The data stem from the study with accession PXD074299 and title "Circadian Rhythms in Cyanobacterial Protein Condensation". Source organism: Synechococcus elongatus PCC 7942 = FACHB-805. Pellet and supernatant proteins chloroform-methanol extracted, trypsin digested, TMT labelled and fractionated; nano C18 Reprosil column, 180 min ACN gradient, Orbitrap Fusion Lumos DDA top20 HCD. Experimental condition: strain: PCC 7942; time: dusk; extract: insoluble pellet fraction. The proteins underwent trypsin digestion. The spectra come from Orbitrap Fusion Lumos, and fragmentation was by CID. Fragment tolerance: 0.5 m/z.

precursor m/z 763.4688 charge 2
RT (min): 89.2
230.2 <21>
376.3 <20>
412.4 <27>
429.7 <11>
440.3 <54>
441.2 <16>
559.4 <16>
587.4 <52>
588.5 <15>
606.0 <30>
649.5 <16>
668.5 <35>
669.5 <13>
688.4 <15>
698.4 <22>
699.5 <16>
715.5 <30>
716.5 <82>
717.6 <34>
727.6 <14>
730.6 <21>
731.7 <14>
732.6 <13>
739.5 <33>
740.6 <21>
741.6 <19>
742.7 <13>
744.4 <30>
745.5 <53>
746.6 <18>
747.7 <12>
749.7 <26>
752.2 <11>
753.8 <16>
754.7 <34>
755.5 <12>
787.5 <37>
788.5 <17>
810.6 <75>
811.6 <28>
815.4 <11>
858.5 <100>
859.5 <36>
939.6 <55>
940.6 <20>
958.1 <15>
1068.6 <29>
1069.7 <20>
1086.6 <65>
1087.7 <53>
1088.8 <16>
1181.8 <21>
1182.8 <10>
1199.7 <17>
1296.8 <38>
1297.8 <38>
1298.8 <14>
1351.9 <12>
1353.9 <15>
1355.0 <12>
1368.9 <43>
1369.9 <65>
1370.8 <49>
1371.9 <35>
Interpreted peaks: 668.5: y6 | 739.5: y7 | 810.6: y8 | 939.6: y9 | 1086.6: y10 | 1199.7: y11 | 440.3: b2 | 587.4: b3 | 716.5: b4 | 787.5: b5 | 858.5: b6 | 1068.6: b8 | 1181.8: b9 | 1351.9: b11 | 698.4: b4-H2O | 412.4: a2 | 559.4: a3 | 688.4: a4 | 754.7: precursor-H2O++ | 441.2: b2 13C | 588.5: b3 13C | 669.5: y6 13C | 717.6: b4 13C | 788.5: b5 13C | 811.6: y8 13C | 859.5: b6 13C | 940.6: y9 13C | 1069.7: b8 13C | 1087.7: y10 13C | 1182.8: b9 13C
Best hit: [TMT6plex]-PIFEAAPLIIGR (prob. 0.99)
Modified residues: a TMT 6/10/11-plex tag on the N-terminus
Formula: C70[13C]4H121N16[15N]O17
Precursor error: -0.0 ppm
Backbone bonds with an ion: 9 of 11
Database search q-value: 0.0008
Neutral mass: 1524.923 Da
Order taken from the database: P7-L8, I10-G11